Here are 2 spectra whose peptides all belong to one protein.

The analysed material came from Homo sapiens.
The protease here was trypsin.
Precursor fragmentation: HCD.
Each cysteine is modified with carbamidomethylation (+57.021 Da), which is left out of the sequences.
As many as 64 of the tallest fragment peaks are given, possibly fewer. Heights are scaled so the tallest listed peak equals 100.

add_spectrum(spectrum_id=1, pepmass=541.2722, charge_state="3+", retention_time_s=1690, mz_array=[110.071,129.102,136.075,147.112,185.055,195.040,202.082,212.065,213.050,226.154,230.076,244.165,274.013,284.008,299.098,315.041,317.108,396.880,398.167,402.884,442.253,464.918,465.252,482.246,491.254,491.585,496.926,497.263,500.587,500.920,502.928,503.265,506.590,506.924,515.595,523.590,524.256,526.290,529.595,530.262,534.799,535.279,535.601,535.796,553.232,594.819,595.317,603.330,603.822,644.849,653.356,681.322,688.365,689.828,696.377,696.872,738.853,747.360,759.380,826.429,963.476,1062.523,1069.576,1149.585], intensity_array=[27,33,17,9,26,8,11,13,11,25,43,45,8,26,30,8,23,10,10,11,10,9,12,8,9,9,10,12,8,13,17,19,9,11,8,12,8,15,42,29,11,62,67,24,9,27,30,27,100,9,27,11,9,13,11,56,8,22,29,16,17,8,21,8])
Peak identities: 147.112 -> y1, 244.165 -> y2, 442.253 -> y7^2+, 1069.576 -> y8, 603.822 -> y9^2+, 653.356 -> y10^2+, 696.872 -> y11^2+, 464.918 -> y11^3+, 502.928 -> y12^3+, 230.076 -> b2, 317.108 -> b3, 553.232 -> b5, 689.828 -> b11^2+, 129.102 -> y1-18, 226.154 -> y2-18, 526.290 -> y8-18^2+, 594.819 -> y9-18^2+, 212.065 -> b2-18, 213.050 -> b2-17, 299.098 -> b3-18, 398.167 -> b4-18, 202.082 -> a2, 535.601 -> parent-17^3+, 110.071 -> H immonium, 465.252 -> y11^3+ iso1, 503.265 -> y12^3+ iso1, 595.317 -> y9-18^2+ iso1
Best hit: DNSVHWERPQ[Deamidated]KPK
Estimated confidence: 0.99
Other possibilities: -

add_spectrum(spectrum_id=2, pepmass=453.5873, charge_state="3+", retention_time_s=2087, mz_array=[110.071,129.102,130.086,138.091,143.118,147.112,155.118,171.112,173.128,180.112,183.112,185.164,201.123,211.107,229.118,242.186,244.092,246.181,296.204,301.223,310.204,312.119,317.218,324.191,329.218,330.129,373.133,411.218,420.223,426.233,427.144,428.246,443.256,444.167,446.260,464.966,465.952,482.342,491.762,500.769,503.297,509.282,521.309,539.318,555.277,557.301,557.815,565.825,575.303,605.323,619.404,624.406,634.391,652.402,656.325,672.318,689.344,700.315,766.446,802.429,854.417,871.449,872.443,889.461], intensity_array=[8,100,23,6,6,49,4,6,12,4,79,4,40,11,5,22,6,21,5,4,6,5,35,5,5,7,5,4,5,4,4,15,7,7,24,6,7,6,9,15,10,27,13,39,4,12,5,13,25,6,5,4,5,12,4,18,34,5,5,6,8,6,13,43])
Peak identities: 147.112 -> y1, 246.181 -> y2, 317.218 -> y3, 446.260 -> y4, 575.303 -> y5, 689.344 -> y6, 802.429 -> y7, 889.461 -> y8, 509.282 -> y9^2+, 565.825 -> y10^2+, 229.118 -> b2, 129.102 -> y1-18, 130.086 -> y1-17, 428.246 -> y4-18, 672.318 -> y6-17, 871.449 -> y8-18, 500.769 -> y9-17^2+, 211.107 -> b2-18, 324.191 -> b3-18, 539.318 -> b5-18, 652.402 -> b6-18, 766.446 -> b7-18, 201.123 -> a2, 143.118 -> internal-AV-28, 171.112 -> internal-AV, 242.186 -> internal-LK, 244.092 -> internal-NE, 312.119 -> internal-EEA-18, 329.218 -> internal-LKS, 330.129 -> internal-EEA, 373.133 -> internal-NEE
Best hit: EVLKSLNEEAVK
Estimated confidence: 0.99
Other possibilities: -

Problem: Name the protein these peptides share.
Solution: Alpha-2-macroglobulin (A2M, P01023).

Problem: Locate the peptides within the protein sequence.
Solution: EVLKSLNEEAVK (1165-1176), DNSVHWERPQKPK (1178-1190).

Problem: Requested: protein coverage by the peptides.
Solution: 2% (25 of 1474 residues).